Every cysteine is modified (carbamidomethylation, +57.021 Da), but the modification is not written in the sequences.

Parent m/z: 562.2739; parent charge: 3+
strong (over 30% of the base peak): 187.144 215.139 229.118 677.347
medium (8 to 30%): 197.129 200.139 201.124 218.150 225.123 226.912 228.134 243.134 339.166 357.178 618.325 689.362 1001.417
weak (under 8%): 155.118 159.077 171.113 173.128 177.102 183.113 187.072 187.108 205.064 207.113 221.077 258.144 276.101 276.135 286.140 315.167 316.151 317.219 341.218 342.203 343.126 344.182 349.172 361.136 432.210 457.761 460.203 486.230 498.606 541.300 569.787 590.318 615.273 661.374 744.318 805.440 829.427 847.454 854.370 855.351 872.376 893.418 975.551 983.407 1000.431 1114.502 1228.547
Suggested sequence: TIELNIEQEEHSN[+0.9840]K (95%)
PTMs: deamidation on N13
Calculated mass: 1683.7952 Da
Error: +2.8 ppm
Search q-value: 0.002
Protein: Syntaxin (O46345)
Location: 98-111
Neutral mass: 1683.800 Da
Matched peaks: 187.144 [a2]; 197.129 [b2-H2O]; 215.139 [b2]; 339.166 [internal-ELN-H2O]; 341.218 [internal-LNI]; 344.182 [b3]; 349.172 [y3]; 357.178 [internal-ELN]; 486.230 [y4]; 615.273 [y5]; 744.318 [y6]; 854.370 [y7-H2O]; 855.351 [y7-NH3]; 872.376 [y7]; 983.407 [y8-H2O]; 1001.417 [y8]; 1114.502 [y9]; 1228.547 [y10]

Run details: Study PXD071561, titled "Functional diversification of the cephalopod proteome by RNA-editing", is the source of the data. Species sampled: Doryteuthis pealeii. The digesting enzyme was trypsin. Note that the data were acquired on Orbitrap Exploris 480 with HCD fragmentation.